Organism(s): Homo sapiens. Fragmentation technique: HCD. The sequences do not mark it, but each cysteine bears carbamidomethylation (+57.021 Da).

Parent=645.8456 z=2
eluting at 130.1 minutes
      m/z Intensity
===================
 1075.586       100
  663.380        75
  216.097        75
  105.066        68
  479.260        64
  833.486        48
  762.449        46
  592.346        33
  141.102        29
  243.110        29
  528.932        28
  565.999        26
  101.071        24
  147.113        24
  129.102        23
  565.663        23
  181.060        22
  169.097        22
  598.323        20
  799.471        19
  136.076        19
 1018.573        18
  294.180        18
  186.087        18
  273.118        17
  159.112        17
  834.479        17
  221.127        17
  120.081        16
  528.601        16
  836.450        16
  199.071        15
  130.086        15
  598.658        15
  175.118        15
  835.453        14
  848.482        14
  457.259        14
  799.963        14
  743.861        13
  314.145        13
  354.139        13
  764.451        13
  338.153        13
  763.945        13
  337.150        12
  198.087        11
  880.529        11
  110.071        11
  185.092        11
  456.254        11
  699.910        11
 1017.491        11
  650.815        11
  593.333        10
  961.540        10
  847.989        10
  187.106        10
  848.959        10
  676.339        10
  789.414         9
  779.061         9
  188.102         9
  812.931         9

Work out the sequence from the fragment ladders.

A precursor at m/z 645.8456 with charge 2+ means a neutral mass of 1289.677 Da.

y series, read from the C-terminus, beginning at water plus a proton (19.018):
y1 147.113: +128.095 = K
y2 294.180: +147.067 = F
y4 479.260: +185.080 = possibly A + N, or G + Q (order not shown)
y5 592.346: +113.086 = L/I
y6 663.380: +71.034 = A
y7 762.449: +99.069 = V
y8 833.486: +71.037 = A
y9 961.540: +128.054 = Q
y10 1018.573: +57.033 = G
y11 1075.586: +57.013 = G
The whole peptide (MH+) lies 215.10 above the last y ion, matching possibly N + T, or Q + S (order not shown)

The b ions, taken from the N-terminus, build up from a proton (1.007):
b2 216.097: +215.090 = possibly N + T, or Q + S (order not shown)
b3 273.118: +57.021 = G

Result: <gap 215.090>GGQAVAL<gap 185.080>FK, incomplete where a mass is shown. L stands for leucine or isoleucine, which have the same mass.

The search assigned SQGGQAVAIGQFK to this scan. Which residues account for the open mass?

215.090: SQ, 215.091 by calculation
185.080: GQ, 185.080 by calculation
Whole peptide: calculated 1289.673 Da, measured 1289.677.

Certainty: 99%
Matched peaks: 147.113 y1 +K; 294.180 y2 +F; 479.260 y4 +GQ; 592.346 y5 +I; 663.380 y6 +A; 762.449 y7 +V; 833.486 y8 +A; 961.540 y9 +Q; 1018.573 y10 +G; 1075.586 y11 +G; 216.097 b2 +SQ; 273.118 b3 +G; 129.102 y1-H2O; 130.086 y1-NH3; 198.087 b2-H2O; 199.071 b2-NH3; 188.102 a2; 186.087 int(QG); 243.110 int(QGG); 314.145 int(GGQA); 101.071 Q immonium; 120.081 F immonium